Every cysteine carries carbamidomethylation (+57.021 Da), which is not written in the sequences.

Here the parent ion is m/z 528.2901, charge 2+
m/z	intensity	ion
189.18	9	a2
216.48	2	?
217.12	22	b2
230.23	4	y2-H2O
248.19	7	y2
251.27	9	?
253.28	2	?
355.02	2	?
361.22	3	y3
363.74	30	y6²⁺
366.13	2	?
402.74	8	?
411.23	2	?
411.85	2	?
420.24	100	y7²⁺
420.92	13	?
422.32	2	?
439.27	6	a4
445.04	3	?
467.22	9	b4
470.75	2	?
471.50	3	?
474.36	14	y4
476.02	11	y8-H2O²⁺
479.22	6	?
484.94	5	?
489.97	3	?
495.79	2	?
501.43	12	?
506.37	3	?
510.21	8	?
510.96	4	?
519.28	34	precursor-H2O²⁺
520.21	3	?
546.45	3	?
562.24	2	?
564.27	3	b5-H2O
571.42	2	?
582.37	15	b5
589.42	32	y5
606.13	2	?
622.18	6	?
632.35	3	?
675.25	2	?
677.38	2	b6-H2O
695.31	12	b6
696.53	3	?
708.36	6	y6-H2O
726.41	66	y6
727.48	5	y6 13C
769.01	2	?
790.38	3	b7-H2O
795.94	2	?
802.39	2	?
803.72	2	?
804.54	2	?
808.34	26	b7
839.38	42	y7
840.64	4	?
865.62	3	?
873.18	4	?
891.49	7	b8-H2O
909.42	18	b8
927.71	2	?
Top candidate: SELHDLLTK - 99%
Modified residues: none; Chemical formula: C46H78N12O16; Calculated mass: 1054.5659 Da; Matched intensity: 77%; Backbone bonds with an ion: 7 of 8; Source protein: ADP-ribosylation factor (Os02g0732500, B9F2K0); Protein positions: 108-116; Organism: Oryza sativa; Residues whose order the peaks leave open: S1-E2

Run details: Organism of origin: Oryza sativa. The sample: material: undifferentiated cultured cells; extract: tryptic digest. Enzyme: trypsin. The instrument was LTQ Orbitrap. Fragment m/z values are accurate only to about 0.5.